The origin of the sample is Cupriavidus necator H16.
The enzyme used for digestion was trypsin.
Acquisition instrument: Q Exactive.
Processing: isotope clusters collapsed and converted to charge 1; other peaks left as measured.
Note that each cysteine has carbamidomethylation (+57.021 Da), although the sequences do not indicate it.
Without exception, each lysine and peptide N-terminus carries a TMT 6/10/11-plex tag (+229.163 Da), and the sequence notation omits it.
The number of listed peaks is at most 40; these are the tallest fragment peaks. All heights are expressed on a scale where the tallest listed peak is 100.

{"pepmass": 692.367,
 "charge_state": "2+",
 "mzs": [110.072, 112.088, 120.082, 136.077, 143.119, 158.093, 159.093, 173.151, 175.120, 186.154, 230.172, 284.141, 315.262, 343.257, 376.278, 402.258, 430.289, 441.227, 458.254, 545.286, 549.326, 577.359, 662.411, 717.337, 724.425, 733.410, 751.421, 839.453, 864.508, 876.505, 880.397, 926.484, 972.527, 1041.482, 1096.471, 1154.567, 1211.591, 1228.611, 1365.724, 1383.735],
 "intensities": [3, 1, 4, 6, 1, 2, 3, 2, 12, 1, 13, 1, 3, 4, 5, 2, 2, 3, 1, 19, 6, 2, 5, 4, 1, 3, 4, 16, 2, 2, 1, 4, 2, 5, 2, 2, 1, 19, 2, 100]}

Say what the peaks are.
175.120 (y1 +R), 458.254 (y3 +PW), 545.286 (y4 +S), 1041.482 (y8), 343.257 (b1 +L), 430.289 (b2 +S), 577.359 (b3 +F), 724.425 (b4 +F), 839.453 (b5 +D), 926.484 (b6 +S), 158.093 (y1-NH3), 441.227 (y3-NH3), 315.262 (a1), 1383.735 (p), 112.088 (Imm-R-NH3), 120.082 (Imm-F), 159.093 (Imm-W), 230.172 (whole tag)

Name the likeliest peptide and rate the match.
LSFFDSPWR (0.99)

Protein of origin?
3-hydroxyisobutyryl-CoA hydrolase (H16_A2291, Q0K9D4), residues 341 to 349.

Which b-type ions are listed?
b1, b2, b3, b4, b5 and b6.

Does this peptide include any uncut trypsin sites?
No missed sites.

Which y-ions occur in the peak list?
y1, y3, y4 and y8.